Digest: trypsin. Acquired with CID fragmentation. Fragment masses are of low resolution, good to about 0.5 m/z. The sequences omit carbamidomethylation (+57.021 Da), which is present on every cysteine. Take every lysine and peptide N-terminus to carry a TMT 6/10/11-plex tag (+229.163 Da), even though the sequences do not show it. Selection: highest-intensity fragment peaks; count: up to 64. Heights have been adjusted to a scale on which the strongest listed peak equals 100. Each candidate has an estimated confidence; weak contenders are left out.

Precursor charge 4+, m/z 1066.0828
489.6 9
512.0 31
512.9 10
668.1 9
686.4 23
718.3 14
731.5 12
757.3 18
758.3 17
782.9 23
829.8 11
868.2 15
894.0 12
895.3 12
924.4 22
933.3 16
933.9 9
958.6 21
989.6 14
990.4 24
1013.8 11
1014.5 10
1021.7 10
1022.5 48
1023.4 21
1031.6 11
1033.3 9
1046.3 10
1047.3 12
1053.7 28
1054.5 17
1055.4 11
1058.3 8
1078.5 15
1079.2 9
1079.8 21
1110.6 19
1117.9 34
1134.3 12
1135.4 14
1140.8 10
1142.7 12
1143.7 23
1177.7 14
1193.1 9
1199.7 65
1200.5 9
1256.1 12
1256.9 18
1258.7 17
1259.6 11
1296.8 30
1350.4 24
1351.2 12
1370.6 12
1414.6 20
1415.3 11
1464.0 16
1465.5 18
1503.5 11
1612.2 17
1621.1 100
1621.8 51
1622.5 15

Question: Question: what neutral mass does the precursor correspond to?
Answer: 4260.302 Da, i.e. (m/z − 1.00728) × 4.

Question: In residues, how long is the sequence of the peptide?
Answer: 33 amino acid residues.

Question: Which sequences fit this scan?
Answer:
1. ETIIAHQPTDVESTLLQLQEQNTAIREELNQLK (99%)

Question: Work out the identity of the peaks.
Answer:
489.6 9 unassigned
512.0 31 b7 2+
512.9 10 unassigned
668.1 9 unassigned
686.4 23 b4
718.3 14 unassigned
731.5 12 y4
757.3 18 b5
758.3 17 unassigned
782.9 23 unassigned
829.8 11 unassigned
868.2 15 unassigned
894.0 12 unassigned
895.3 12 unassigned
924.4 22 unassigned
933.3 16 unassigned
933.9 9 unassigned
958.6 21 unassigned
989.6 14 b16 2+
990.4 24 unassigned
1013.8 11 unassigned
1014.5 10 unassigned
1021.7 10 unassigned
1022.5 48 b7
1023.4 21 b7 isotope
1031.6 11 unassigned
1033.3 9 unassigned
1046.3 10 unassigned
1047.3 12 unassigned
1053.7 28 b17 2+
1054.5 17 unassigned
1055.4 11 unassigned
1058.3 8 unassigned
1078.5 15 y16 2+
1079.2 9 unassigned
1079.8 21 unassigned
1110.6 19 unassigned
1117.9 34 unassigned
1134.3 12 unassigned
1135.4 14 unassigned
1140.8 10 unassigned
1142.7 12 y17 2+
1143.7 23 unassigned
1177.7 14 unassigned
1193.1 9 unassigned
1199.7 65 y18 2+
1200.5 9 unassigned
1256.1 12 y19 2+
1256.9 18 unassigned
1258.7 17 y8
1259.6 11 y8 isotope
1296.8 30 unassigned
1350.4 24 unassigned
1351.2 12 unassigned
1370.6 12 unassigned
1414.6 20 y22 2+
1415.3 11 unassigned
1464.0 16 y23 2+
1465.5 18 unassigned
1503.5 11 unassigned
1612.2 17 unassigned
1621.1 100 unassigned
1621.8 51 unassigned
1622.5 15 unassigned

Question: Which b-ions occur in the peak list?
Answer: b4, b5, b7, b16 and b17.

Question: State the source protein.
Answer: Cytospin-A (Specc1l, Q2KN98), residues 230 to 262.